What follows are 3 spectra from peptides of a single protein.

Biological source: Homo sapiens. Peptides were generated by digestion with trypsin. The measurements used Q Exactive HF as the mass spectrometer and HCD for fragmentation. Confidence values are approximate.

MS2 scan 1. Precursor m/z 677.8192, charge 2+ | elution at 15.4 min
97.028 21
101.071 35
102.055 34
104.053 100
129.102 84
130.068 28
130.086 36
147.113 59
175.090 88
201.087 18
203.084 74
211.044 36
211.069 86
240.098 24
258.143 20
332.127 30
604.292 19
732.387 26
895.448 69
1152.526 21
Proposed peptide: MAEQYKEQAEK
Confidence: 99%
Lower-ranked matches: none in contention
Fragment annotation: 104.05 [Imm-M]; 175.09 [a2]; 129.10 [y1-H2O]; 203.08 [b2]; 895.45 [y7]; 147.11 [y1]; 130.09 [y1-NH3]; 101.07 [Imm-Q]; 102.06 [Imm-E]; 332.13 [b3]; 732.39 [y6]; 258.14 [y2-H2O]; 604.29 [y5]; 201.09 [internal-AE]

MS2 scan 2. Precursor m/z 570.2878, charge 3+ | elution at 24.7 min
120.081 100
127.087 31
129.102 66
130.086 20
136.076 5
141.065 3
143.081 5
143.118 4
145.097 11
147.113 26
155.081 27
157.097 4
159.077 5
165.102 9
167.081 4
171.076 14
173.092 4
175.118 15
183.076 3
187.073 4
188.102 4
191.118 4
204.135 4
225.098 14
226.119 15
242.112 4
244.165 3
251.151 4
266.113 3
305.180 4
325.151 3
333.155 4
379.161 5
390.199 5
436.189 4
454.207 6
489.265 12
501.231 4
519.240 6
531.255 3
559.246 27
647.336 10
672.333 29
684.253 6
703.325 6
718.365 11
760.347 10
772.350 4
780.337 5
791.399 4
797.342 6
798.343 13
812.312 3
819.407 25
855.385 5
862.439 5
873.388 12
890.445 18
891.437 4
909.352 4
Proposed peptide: ASRDEIFATAKENEK
Confidence: 99%
Lower-ranked matches: none in contention
Fragment annotation: 120.08 [Imm-F]; 129.10 [y1-H2O]; 672.33 [b6]; 155.08 [internal-AT-H2O]; 559.25 [b5]; 147.11 [y1]; 819.41 [b7]; 130.09 [y1-NH3]; 890.45 [b8]; 718.37 [y6]; 145.10 [internal-AT-CO]; 647.34 [y5]; 519.24 [y4]; 159.08 [b2]; 390.20 [y3]; 862.44 [a8]; 501.23 [y4-H2O]; 173.09 [internal-AT]; 141.07 [b2-H2O]; 531.26 [a5]

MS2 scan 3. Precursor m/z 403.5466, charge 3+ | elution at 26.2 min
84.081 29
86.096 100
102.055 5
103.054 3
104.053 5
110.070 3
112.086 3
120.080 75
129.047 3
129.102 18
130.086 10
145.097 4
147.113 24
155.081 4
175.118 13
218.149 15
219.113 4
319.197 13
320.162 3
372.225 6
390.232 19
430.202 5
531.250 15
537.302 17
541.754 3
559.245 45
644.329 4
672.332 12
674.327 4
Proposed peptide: ASRDEIFATAK
Confidence: 99%
Lower-ranked matches: none in contention
Fragment annotation: 86.10 [Imm-L/I]; 120.08 [Imm-F]; 559.25 [b5]; 84.08 [Imm-K-NH3]; 147.11 [y1]; 390.23 [y4]; 129.10 [y1-H2O]; 537.30 [y5]; 218.15 [y2]; 531.25 [a5]; 319.20 [y3]; 672.33 [b6]; 130.09 [y1-NH3]; 372.23 [y4-H2O]; 430.20 [b4]; 102.06 [Imm-E]; 219.11 [internal-FA]; 112.09 [Imm-R-NH3]; 320.16 [internal-FAT]

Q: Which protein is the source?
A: Myosin-11 (MYH11, P35749).